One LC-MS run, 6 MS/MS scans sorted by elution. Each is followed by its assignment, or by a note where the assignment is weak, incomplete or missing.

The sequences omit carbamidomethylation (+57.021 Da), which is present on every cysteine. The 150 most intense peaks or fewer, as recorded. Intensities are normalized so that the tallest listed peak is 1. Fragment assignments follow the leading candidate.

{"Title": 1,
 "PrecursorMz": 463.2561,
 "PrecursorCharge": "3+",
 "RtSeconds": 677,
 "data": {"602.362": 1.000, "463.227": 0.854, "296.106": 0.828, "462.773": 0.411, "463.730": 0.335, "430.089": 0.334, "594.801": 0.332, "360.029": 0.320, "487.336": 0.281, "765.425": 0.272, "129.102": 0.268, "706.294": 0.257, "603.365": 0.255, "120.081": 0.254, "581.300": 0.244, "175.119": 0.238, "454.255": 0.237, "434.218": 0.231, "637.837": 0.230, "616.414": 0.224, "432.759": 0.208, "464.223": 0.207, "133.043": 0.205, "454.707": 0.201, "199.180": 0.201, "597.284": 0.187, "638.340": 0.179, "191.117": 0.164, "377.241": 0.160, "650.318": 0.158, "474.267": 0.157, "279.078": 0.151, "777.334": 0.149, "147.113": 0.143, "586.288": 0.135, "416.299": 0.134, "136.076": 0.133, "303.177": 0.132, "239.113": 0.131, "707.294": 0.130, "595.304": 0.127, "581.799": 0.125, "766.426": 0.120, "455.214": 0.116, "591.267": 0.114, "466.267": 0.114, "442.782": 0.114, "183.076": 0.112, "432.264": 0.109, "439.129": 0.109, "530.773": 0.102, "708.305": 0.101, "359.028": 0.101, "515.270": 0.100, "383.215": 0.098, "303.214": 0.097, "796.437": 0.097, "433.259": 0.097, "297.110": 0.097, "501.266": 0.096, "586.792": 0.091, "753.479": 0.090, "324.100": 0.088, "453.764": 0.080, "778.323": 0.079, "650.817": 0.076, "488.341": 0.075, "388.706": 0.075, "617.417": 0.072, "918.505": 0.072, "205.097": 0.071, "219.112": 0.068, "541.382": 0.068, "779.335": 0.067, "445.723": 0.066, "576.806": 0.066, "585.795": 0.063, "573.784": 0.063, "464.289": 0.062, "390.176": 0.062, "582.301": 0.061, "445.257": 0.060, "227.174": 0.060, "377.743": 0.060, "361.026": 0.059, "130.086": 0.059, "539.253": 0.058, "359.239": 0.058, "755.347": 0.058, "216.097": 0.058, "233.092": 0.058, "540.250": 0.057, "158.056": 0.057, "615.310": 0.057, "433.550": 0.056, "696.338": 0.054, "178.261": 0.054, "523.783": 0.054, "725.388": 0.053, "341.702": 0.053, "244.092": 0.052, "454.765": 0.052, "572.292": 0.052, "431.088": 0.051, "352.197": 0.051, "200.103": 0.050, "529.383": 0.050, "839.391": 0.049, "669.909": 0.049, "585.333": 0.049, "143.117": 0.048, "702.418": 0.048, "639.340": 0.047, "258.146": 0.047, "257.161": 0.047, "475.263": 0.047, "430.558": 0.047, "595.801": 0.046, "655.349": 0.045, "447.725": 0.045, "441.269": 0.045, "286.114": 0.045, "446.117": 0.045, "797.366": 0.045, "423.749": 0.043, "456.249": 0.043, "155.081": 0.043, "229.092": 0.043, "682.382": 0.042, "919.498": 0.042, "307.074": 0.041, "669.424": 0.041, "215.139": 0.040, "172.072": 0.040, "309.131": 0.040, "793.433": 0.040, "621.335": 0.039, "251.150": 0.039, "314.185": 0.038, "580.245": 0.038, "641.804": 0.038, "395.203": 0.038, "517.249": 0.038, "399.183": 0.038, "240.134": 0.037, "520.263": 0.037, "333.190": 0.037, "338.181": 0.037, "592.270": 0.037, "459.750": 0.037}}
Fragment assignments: 129.102 y(1)-H2O, 130.086 y(1)-NH3, 147.113 y(1), 199.180 a(2), 227.174 b(2), 303.214 y(2), 459.750 y(8)++, 515.270 y(9)-NH3++, 523.783 y(9)++, 572.292 y(10)-H2O++, 581.300 y(10)++, 581.799 y(10)++ 13C, 582.301 y(10)++ 13C2, 621.335 b(11)++, 637.837 y(11)++, 638.340 y(11)++ 13C, 702.418 y(6), 918.505 y(8)
Leading candidate: ILDQSEAEKARK
Est. probability: 0.90
Mods: none
Elemental formula: C58H102N18O21
Theoretical neutral mass: 1386.7467 Da
Precursor error: -0.2 ppm
Explained intensity: 12%
Protein: Major vault protein (Mvp, Q9EQK5)

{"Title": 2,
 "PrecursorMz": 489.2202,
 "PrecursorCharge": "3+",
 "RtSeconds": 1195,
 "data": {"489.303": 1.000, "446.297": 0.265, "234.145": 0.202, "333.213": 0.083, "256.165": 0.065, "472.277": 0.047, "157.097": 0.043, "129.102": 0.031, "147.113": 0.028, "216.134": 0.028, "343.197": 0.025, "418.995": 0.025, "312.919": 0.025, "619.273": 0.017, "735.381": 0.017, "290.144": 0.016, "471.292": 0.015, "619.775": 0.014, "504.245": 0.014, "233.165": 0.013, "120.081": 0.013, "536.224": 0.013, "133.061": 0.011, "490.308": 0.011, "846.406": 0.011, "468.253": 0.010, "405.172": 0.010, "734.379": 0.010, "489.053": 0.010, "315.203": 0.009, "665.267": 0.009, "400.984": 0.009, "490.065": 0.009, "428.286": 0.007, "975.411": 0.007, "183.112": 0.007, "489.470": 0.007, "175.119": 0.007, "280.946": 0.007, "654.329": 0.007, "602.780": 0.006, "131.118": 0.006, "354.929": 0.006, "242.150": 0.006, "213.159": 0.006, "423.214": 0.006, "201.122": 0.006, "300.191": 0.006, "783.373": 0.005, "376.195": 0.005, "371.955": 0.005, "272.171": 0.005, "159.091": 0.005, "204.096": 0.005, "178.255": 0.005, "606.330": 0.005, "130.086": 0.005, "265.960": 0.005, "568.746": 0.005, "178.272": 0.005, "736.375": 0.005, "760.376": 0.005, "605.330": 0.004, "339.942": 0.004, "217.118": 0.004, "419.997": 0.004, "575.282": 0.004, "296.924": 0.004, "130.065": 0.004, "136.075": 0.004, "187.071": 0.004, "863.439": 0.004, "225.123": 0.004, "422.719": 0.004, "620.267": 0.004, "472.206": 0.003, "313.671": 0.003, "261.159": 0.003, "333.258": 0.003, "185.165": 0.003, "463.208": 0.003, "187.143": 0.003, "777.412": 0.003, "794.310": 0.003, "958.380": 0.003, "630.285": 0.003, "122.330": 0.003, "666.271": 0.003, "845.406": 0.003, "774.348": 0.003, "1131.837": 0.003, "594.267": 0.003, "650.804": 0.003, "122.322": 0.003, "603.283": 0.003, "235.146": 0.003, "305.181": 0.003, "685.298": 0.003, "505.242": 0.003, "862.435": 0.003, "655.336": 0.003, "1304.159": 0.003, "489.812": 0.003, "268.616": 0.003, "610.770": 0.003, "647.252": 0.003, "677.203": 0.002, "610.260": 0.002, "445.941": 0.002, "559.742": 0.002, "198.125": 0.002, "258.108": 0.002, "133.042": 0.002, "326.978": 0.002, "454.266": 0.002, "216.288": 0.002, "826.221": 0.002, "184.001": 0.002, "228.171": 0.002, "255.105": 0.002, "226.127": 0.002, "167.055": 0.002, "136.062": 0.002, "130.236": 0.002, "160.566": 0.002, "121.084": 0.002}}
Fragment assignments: 133.042 immonium C(cam), 159.091 immonium W, 175.119 y(1), 201.122 a(2), 268.616 y(4)++, 376.195 y(3), 468.253 b(4)-H2O, 536.224 y(4), 559.742 y(8)-H2O++, 568.746 y(8)++, 619.273 y(9)++, 619.775 y(9)++ 13C, 647.252 y(5)-H2O, 665.267 y(5), 666.271 y(5) 13C, 783.373 b(6)-H2O, 794.310 y(6)
Leading candidate: EVTRWEECSNR
Est. probability: 0.90
Mods: only the fixed ones
Elemental formula: C59H92N20O22S
Theoretical neutral mass: 1464.6416 Da
Precursor error: -1.9 ppm
Explained intensity: 5%
Protein: Starch-binding domain-containing protein 1 (Stbd1, Q8C7E7)

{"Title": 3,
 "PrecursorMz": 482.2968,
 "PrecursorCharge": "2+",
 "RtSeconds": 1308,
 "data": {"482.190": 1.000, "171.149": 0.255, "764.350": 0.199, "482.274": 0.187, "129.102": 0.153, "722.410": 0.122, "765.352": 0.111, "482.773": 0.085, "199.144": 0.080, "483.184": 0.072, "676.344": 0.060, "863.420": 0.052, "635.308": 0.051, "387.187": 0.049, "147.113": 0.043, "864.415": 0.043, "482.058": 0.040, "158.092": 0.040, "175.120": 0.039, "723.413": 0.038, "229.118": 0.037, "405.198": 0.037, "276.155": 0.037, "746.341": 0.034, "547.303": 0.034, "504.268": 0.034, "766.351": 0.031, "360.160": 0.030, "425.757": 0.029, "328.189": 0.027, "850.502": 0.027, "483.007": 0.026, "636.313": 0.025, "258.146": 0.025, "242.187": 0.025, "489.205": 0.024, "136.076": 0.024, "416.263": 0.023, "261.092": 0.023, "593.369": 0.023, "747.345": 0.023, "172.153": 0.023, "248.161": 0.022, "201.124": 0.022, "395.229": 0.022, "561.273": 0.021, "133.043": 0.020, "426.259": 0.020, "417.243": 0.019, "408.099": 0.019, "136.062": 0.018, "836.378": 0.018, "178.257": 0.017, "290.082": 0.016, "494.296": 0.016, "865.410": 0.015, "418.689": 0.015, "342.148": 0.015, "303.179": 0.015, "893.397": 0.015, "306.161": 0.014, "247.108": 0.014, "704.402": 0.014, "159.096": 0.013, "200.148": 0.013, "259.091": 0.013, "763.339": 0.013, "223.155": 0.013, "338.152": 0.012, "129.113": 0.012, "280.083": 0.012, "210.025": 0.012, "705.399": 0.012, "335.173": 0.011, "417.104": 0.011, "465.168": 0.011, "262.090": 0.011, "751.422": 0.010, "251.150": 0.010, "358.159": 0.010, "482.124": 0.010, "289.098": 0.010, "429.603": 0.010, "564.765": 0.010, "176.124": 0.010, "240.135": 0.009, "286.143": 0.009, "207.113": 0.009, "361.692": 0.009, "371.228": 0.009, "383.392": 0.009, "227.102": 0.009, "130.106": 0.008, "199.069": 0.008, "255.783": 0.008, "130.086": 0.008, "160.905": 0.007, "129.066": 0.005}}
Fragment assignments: 129.102 y(1)-H2O, 130.086 y(1)-NH3, 130.106 y(1)-H2O 13C, 147.113 y(1), 242.187 b(2), 248.161 y(2), 371.228 b(3), 395.229 y(3), 417.243 y(7)-NH3++, 425.757 y(7)++, 426.259 y(7)++ 13C, 494.296 y(4), 593.369 y(5), 704.402 y(6)-H2O, 705.399 y(6)-H2O 13C, 722.410 y(6), 723.413 y(6) 13C, 850.502 y(7)
Leading candidate: LKEVVFTK
Est. probability: 0.99
Mods: none
Elemental formula: C46H78N10O12
Theoretical neutral mass: 962.5801 Da
Precursor error: -1.1 ppm
Explained intensity: 15%
Protein: Alpha-aminoadipic semialdehyde synthase, mitochondrial (Aass, Q99K67)
Probably co-isolated: VVEMVEEK (2+), giving 199.144 b(2), 276.155 y(2), 328.189 b(3), 405.198 y(3), 504.268 y(4), 635.308 y(5), 764.350 y(6), 863.420 y(7)

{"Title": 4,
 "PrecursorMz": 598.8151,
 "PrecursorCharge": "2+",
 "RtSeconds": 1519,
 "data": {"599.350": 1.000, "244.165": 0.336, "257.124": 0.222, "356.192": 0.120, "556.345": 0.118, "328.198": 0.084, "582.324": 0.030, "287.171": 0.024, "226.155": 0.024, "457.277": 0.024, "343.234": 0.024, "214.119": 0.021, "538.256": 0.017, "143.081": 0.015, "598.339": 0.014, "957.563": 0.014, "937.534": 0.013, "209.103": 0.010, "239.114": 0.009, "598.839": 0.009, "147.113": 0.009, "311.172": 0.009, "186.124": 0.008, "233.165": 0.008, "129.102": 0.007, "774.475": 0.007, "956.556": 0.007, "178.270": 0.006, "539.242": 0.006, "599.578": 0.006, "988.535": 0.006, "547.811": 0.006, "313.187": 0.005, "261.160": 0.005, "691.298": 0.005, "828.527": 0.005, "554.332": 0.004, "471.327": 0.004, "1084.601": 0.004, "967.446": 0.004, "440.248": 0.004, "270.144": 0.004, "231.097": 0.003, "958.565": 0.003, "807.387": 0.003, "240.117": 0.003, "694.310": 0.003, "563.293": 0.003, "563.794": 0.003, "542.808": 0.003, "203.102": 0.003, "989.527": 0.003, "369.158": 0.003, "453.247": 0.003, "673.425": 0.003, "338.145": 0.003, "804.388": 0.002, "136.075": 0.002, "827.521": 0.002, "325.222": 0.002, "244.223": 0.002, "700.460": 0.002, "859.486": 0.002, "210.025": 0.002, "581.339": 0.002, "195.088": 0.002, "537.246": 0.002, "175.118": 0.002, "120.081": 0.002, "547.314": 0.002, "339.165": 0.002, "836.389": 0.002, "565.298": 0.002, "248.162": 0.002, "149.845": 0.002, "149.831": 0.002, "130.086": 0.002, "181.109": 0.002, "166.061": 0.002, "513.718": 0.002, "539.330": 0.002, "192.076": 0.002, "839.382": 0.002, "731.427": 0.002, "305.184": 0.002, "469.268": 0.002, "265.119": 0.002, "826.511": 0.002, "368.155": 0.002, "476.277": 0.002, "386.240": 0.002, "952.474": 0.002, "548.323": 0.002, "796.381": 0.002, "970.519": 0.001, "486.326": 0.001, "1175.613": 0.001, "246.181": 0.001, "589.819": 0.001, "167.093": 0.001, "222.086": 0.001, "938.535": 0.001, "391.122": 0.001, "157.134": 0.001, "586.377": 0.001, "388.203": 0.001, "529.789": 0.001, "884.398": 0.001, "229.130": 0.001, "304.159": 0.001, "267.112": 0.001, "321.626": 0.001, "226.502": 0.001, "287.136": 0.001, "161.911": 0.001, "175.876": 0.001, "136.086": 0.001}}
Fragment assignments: 129.102 y(1)-H2O, 130.086 y(1)-NH3, 147.113 y(1), 181.109 a(2), 209.103 b(2), 248.162 y(2), 338.145 b(3), 343.234 y(3)-H2O, 476.277 y(4), 537.246 b(5), 547.314 y(5), 563.293 y(10)++, 563.794 y(10)++ 13C, 589.819 precursor-H2O++, 731.427 y(7), 836.389 b(8), 859.486 y(8), 970.519 y(9)-H2O, 988.535 y(9)
Leading candidate: AHEQALADLTK
Est. probability: 0.60

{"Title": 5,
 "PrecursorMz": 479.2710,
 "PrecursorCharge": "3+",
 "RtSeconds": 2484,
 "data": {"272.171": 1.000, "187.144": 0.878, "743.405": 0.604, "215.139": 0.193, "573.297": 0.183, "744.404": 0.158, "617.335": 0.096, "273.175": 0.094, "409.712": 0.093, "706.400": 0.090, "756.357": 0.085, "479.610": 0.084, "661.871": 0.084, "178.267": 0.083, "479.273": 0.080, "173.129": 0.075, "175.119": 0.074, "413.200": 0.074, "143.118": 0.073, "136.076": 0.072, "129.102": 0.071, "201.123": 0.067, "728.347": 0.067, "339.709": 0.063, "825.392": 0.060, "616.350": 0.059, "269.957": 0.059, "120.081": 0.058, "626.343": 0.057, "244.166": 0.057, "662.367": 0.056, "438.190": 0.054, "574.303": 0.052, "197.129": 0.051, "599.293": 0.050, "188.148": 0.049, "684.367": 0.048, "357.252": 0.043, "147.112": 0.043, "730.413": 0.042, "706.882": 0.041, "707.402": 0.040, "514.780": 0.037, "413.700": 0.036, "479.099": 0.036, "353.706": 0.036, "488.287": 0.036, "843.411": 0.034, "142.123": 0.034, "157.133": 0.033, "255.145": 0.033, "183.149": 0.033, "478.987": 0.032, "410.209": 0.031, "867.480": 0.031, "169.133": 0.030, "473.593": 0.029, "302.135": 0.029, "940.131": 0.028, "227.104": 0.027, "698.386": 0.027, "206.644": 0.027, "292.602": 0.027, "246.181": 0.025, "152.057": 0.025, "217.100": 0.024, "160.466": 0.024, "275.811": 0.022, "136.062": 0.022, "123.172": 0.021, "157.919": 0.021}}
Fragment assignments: 157.133 a(2), 175.119 y(1), 353.706 b(6)++, 473.593 precursor-NH3+++, 479.273 precursor+++, 479.610 precursor+++ 13C, 488.287 y(4), 617.335 y(5), 626.343 y(10)++, 661.871 y(11)++, 662.367 y(11)++ 13C, 706.400 b(6), 707.402 b(6) 13C, 730.413 y(6), 867.480 y(7)
Leading candidate: LADRIHLEELAR
Est. probability: 0.90
Mods: none
Elemental formula: C62H106N20O19
Theoretical neutral mass: 1434.7943 Da
Precursor error: -2.2 ppm
Explained intensity: 14%
Protein: Xaa-Pro dipeptidase (Pepd, Q11136)

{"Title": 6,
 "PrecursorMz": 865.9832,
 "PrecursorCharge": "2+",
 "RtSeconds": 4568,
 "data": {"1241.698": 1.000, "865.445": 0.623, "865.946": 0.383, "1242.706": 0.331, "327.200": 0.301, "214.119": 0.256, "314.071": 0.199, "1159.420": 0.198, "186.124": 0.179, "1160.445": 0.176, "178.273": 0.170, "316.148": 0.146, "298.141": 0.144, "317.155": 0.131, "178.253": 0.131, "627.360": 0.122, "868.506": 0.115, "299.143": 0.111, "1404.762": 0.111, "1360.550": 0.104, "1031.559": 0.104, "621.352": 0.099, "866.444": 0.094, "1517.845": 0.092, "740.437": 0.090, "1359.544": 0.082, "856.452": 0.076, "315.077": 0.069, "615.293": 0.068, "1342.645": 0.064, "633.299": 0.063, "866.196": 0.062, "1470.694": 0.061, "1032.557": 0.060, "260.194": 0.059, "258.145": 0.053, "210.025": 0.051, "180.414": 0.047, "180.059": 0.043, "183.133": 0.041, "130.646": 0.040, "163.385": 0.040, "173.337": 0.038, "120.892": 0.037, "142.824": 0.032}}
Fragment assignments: 186.124 a(2), 214.119 b(2), 327.200 b(3), 621.352 y(11)++, 627.360 y(6), 740.437 y(7), 868.506 y(8), 1031.559 y(9), 1032.557 y(9) 13C, 1241.698 y(11), 1242.706 y(11) 13C, 1404.762 y(12), 1517.845 y(13)
Leading candidate: NVLYPLYQLGGPQLR
Est. probability: 0.99
Mods: none
Elemental formula: C81H127N21O21
Theoretical neutral mass: 1729.9515 Da
Precursor error: +0.2 ppm
Explained intensity: 44%
Protein: Large ribosomal subunit protein uL23m (Mrpl23, O35972)

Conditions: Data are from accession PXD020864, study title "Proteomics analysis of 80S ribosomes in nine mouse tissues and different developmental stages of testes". Source species: Mus musculus. The study profiles the protein composition of 80S monosomes purified from nine adult mouse tissues to look for tissue-specific ribosome heterogeneity. It also profiles testes at 1, 2, 3 and 4 weeks after birth to follow ribosome composition during testis development. Conditions of this sample: material: liver; time: adult; extract: 80S ribosome (monosome) proteins. Enzyme: trypsin. The instrument in this experiment was Orbitrap Fusion Lumos; ions were fragmented by HCD.